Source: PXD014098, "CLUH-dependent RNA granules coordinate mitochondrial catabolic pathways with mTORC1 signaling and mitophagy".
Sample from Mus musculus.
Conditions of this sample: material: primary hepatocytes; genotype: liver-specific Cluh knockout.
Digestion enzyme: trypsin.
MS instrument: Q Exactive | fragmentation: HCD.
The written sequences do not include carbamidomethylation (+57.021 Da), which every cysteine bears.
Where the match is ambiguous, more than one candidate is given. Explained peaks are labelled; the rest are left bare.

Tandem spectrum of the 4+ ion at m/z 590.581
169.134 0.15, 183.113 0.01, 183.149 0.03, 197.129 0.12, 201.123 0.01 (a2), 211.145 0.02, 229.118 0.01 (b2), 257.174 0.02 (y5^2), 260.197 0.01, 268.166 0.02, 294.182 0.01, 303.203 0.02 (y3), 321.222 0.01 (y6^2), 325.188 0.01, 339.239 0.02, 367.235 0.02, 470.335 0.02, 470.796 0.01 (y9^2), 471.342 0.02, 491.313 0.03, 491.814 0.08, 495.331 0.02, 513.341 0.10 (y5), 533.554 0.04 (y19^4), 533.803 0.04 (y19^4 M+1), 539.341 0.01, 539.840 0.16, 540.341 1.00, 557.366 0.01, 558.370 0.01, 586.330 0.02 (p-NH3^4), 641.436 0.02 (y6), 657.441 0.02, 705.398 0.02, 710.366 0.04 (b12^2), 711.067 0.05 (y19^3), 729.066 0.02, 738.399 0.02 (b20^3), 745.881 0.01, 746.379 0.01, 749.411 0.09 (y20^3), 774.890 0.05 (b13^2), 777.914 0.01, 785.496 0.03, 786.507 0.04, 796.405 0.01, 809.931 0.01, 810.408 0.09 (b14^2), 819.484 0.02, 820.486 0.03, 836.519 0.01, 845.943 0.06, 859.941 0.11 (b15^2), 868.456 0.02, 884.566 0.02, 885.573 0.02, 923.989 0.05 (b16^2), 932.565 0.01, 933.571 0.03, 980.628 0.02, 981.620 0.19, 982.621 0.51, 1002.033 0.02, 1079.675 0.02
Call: LDSFRESILRSDEAVKPLGVK
ID confidence: 0.90
PTMs: none
Formula: C104H175N29O33
Theoretical neutral mass: 2358.2907 Da
Matched intensity: 21%
Backbone bonds with an ion: 9 of 20
Protein: Fatty acid synthase (Fasn, P19096)
Residues: 513-533
Neutral mass: 2358.295 Da
Residues whose order the peaks leave open: S3-D12, P17-L18, G19-V20